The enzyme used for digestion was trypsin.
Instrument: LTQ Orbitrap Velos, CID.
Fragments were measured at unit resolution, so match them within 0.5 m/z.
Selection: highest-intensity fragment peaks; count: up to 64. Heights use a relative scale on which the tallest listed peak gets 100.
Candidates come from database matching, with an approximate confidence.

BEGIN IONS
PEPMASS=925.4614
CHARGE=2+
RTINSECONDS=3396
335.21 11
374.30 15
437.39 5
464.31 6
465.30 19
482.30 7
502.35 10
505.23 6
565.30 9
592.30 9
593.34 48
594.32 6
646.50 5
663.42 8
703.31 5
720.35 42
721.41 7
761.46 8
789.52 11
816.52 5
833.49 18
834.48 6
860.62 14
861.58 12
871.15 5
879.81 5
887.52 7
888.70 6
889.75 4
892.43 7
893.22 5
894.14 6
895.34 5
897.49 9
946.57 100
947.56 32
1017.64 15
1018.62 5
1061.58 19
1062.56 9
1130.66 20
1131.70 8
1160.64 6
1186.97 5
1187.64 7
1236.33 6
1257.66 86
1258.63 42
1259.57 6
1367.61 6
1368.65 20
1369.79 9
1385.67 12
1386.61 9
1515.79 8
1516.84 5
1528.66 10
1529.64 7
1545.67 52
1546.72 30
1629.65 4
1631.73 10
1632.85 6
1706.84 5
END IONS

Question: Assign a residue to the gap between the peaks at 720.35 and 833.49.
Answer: Taking the difference yields 113.14, in agreement with leucine or isoleucine (L/I), residue mass 113.08.

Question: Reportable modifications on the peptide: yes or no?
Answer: Affirmative: an iTRAQ 8-plex tag on the N-terminus, carbamidomethylation on C1 and carbamidomethylation on C12.

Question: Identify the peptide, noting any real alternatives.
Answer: [+304.2054]-C[+57.0215]QPVDLLGAQEC[+57.0215]R
ID confidence: 0.99

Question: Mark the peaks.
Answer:
y2	335.21
a1	437.39
y3	464.31
b1	465.30
a2	565.30
y4	592.30
b2	593.34
b2 isotope	594.32
y5	663.42
y6-NH3	703.31
y6	720.35
y6 isotope	721.41
a4	761.46
b4	789.52
y7-NH3	816.52
y7	833.49
y7 isotope	834.48
b5-NH3	887.52
y8	946.57
y8 isotope	947.56
b6	1017.64
b6 isotope	1018.62
y9	1061.58
y9 isotope	1062.56
b7	1130.66
b7 isotope	1131.70
y10	1160.64
b8	1187.64
y11	1257.66
y11 isotope	1258.63
y12-NH3 or b10-H2O	1368.65
y12	1385.67
y12 isotope	1386.61
b11	1515.79
b11 isotope	1516.84

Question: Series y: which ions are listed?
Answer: y2, y3, y4, y5, y6, y7, y8, y9, y10, y11 and y12.